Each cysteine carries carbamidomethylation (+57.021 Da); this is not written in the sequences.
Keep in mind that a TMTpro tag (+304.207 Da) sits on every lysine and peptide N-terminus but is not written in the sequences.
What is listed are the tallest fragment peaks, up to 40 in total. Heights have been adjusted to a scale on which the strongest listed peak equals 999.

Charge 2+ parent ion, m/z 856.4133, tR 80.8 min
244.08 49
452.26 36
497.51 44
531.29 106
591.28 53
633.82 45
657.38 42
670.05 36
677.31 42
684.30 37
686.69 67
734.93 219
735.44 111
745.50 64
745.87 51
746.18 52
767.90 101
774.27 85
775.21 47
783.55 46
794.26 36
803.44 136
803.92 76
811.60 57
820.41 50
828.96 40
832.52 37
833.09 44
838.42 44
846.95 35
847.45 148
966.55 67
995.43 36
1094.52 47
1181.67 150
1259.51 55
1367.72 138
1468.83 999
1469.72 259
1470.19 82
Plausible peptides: {"GYDGWQAVDATPQ": "70%", "anything else": "30%"}
Measured neutral mass: 1710.812 Da
Peak annotations:
244.08,y2
531.29,y5
684.30,y7-NH3
811.60,y8-H2O
847.45,precursor-H2O(2+)
1181.67,b8
1367.72,b10
1468.83,b11
1469.72,b11+i

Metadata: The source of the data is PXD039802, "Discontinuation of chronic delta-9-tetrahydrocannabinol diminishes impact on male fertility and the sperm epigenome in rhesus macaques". The sample comes from Macaca mulatta. Recorded for this sample: run type: fraction series; material: seminal fluid; mixed conditions: pre-THC, moderate THC, heavy THC and post-discontinuation samples plus pooled reference. For digestion, trypsin was used. The mass spectrometer used for acquisition was Orbitrap Fusion. The fragment scans are low resolution (about ±0.5 m/z).